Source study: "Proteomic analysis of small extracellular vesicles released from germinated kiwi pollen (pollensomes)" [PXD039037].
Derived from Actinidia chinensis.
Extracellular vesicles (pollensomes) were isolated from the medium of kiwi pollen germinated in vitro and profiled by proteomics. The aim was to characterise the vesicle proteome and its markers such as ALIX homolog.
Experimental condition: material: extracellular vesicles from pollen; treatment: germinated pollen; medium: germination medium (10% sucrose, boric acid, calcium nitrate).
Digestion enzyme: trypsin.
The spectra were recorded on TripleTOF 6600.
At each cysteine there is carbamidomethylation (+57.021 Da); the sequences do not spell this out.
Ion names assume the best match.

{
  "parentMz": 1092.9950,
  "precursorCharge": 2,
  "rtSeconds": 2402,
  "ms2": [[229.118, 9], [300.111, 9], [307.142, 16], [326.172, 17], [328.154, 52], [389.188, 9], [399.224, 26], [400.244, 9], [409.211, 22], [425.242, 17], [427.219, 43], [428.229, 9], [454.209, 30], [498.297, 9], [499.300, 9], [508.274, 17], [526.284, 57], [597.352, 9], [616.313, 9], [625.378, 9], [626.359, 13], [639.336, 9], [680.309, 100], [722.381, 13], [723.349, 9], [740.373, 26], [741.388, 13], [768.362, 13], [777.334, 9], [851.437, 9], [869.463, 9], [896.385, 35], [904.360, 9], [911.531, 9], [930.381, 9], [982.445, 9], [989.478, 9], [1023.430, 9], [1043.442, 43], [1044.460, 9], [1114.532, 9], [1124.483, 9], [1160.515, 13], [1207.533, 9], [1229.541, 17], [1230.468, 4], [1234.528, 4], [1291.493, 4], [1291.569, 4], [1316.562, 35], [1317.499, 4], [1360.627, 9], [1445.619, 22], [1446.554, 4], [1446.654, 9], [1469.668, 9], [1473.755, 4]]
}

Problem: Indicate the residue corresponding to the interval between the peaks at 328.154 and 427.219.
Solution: The difference is 99.065, which corresponds to valine (V), residue mass 99.068.

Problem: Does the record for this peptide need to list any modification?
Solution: None to report.

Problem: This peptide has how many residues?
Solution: 18 residues in total.

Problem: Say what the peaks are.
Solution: {"307.142": "y(2) +CK", "454.209": "y(3) +F", "680.309": "y(5) +PE", "896.385": "y(7) +TD", "1043.442": "y(8) +F", "1229.541": "y(9) +W", "1316.562": "y(10) +S", "1445.619": "y(11) +E", "328.154": "b(3) +TPE", "427.219": "b(4) +V", "526.284": "b(5) +V", "740.373": "b(7) +VD", "777.334": "y(6)-18", "409.211": "b(4)-18", "508.274": "b(5)-18", "722.381": "b(7)-18", "399.224": "a(4)", "229.118": "internal EV", "326.172": "internal PEV", "425.242": "internal PEVV", "639.336": "internal PEVVVD"}

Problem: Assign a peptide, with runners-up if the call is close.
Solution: TPEVVVDESWFTDPEFCK, very high

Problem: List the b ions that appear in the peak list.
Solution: b3, b4, b5 and b7.

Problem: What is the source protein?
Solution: Dihydroflavonol 4-reductase (CEY00_Acc30377, A0A2R6PFV5), residues 140 to 157 (other genes whose proteins hold it: 1).

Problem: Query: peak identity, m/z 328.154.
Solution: Ion b(3) is the peak at m/z 328.154: the first 3 residues (TPE), charge 1+.

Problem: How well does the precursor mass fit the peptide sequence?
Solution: The calculated m/z is 1092.9933, so the error is +1.5 ppm.